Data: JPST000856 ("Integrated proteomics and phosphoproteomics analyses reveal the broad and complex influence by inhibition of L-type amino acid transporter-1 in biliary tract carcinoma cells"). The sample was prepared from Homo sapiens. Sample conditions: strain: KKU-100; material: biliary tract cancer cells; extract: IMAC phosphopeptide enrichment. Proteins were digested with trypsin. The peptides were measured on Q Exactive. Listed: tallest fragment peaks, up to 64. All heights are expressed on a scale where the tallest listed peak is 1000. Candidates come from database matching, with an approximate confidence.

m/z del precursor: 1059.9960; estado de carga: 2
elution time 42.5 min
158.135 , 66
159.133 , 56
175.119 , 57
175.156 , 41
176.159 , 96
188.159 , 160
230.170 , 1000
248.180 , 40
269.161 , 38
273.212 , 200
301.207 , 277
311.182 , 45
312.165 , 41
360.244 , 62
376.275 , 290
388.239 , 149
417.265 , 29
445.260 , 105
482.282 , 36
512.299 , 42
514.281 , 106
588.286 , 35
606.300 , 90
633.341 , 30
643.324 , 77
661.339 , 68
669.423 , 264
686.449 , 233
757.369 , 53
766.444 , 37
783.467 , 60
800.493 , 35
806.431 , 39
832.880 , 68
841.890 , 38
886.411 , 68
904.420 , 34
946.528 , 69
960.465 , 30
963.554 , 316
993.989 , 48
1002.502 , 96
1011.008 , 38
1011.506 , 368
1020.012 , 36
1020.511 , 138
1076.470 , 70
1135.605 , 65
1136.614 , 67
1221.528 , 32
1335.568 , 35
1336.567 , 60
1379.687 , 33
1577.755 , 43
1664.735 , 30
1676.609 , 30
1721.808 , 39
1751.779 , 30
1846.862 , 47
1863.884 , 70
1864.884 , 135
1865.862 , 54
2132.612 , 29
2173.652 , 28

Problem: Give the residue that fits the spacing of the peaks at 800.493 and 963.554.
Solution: The gap comes to 163.061. The residue that fits is tyrosine (Y), residue mass 163.063.

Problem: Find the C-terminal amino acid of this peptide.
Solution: K, that is, lysine.

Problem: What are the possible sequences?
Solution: (+229.16)-ASGS(+79.97)ENEGDYNPGRK(+229.16)
P(correct): 99%

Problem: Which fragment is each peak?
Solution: 230.170 = intact tag | 273.212 = a1 | 301.207 = b1 | 311.182 = internal PGR | 360.244 = a2 | 376.275 = y1 | 388.239 = b2 | 417.265 = a3 | 445.260 = b3 | 514.281 = b4-H3PO4 | 643.324 = b5-H3PO4 | 669.423 = y4-NH3 | 686.449 = y4 | 757.369 = b6-H3PO4 | 783.467 = y5-NH3 | 800.493 = y5 | 886.411 = b7-H3PO4 | 946.528 = y6-NH3 | 963.554 = y6 | 1011.008 = precursor-H3PO4^2 | 1135.605 = y8 | 1136.614 = y8+i | 1221.528 = b10-H3PO4 | 1335.568 = b11-H3PO4

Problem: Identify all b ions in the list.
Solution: b1, b2 and b3.

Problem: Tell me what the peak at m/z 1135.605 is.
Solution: The signal at m/z 1135.605 is annotated y8: the last 8 residues (GDYNPGRK), charge 1+.

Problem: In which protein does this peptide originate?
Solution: DNA topoisomerase 2-beta (TOP2B, Q02880), residues 1549 to 1563.

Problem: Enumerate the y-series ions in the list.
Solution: y1, y4, y5, y6 and y8.